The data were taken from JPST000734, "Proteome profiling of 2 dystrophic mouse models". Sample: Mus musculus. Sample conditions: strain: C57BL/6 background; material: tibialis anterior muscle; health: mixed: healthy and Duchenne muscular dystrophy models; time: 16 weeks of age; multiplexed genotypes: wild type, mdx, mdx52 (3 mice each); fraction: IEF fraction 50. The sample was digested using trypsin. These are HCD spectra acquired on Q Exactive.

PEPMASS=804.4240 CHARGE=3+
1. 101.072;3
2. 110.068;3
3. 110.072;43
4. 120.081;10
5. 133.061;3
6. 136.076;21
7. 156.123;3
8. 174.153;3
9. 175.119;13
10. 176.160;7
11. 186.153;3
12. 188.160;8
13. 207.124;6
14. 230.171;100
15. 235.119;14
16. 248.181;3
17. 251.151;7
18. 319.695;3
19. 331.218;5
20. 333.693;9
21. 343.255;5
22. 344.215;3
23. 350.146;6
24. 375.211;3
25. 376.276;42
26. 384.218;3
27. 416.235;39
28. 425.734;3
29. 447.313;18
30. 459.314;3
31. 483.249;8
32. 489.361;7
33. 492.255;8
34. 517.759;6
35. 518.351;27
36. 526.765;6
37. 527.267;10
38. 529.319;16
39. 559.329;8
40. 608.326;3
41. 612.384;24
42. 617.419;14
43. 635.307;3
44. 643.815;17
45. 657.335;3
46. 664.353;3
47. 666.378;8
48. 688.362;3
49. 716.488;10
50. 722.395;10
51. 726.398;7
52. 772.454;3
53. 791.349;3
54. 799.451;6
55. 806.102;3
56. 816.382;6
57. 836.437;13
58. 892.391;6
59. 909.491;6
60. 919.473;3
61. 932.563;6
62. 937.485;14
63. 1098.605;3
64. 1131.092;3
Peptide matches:
1. (+229.16)-TK(+100.02)YNTPHDM(+15.99)FDVVAAK(+229.16)	0.90
Modifications: a TMT 6/10/11-plex tag on the N-terminus, succinylation on K2, oxidation on M9 and a TMT 6/10/11-plex tag on K16
Chemical formula: C102[13C]8H169N23[15N]2O33S
Protein match: Nebulin (Neb, A0A571BF58)
Location: 1130-1145
Observed mass: 2410.250 Da
Residues the ladder does not order: P6-D8, M9-D11
Identified fragments:
- 110.072: imm H
- 120.081: imm F
- 136.076: imm Y
- 230.171: tag ion
- 331.218: b1
- 350.146: int PHD
- 376.276: y1
- 447.313: y2
- 518.351: y3
- 559.329: b2
- 617.419: y4
- 635.307: b8-NH3++
- 643.815: b8++
- 716.488: y5
- 722.395: b3
- 836.437: b4
- 909.491: a5
- 919.473: b5-H2O
- 937.485: b5